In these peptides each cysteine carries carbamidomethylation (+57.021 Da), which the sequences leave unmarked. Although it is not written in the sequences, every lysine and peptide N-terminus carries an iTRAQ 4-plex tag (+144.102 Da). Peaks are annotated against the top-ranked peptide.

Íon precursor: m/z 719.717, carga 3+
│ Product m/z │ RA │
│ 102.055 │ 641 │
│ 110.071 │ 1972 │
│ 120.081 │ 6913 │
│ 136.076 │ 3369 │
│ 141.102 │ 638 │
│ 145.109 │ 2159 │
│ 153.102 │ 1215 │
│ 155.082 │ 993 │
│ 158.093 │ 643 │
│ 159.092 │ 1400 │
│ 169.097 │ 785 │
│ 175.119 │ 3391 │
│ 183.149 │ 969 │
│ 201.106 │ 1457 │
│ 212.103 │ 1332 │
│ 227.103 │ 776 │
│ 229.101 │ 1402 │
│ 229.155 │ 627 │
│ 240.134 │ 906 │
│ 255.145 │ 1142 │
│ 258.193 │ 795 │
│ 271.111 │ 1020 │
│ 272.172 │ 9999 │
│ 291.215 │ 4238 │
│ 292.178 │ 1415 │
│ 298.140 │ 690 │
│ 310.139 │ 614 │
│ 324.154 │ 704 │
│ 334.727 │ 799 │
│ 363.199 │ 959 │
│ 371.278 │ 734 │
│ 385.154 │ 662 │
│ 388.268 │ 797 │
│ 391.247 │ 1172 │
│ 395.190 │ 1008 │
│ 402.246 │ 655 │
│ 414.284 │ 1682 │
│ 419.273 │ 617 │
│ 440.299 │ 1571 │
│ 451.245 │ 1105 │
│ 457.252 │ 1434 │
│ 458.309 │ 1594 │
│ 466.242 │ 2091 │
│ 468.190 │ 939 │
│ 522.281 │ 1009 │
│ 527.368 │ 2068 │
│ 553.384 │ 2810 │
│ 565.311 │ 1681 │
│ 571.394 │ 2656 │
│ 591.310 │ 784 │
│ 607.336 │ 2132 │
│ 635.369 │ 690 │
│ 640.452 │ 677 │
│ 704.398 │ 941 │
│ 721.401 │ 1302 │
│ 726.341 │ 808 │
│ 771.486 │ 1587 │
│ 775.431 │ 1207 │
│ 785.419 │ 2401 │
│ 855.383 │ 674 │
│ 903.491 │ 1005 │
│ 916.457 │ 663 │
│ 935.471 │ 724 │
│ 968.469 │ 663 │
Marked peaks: 175.119 = y1 +R, 272.172 = y2 +P, 785.419 = y7, 916.457 = y8 +M, 258.193 = b1 +L, 371.278 = b2 +L, 458.309 = b3 +S, 571.394 = b4 +L, 158.093 = y1-17, 255.145 = y2-17, 440.299 = b3-18, 553.384 = b4-18, 298.140 = PEA internal, 324.154 = PPE internal, 395.190 = PPEA internal, 102.055 = immonium E, 120.081 = immonium F, 145.109 = intact tag
Putative IDs:
#1 LLSLPPEAFEMPLTSDPR: probable, 90%
Chemical formula: C95[13C]3H157N22[15N]O29S; Calculated mass: 2156.1309 Da; Matched intensity: 42%; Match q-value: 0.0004; Protein match: Hormone-sensitive lipase (Lipe, P54310); Organism: Mus musculus; Observed mass: 2156.129 Da; Residues whose order the peaks leave open: P5-E10, P12-D16

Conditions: Species sampled: Mus musculus. Conditions of this sample: material: sperm; itraq mix: Cmtm4 knockout and wild type. Enzymatic digestion was performed using trypsin. The mass spectrometer used for acquisition was Q Exactive.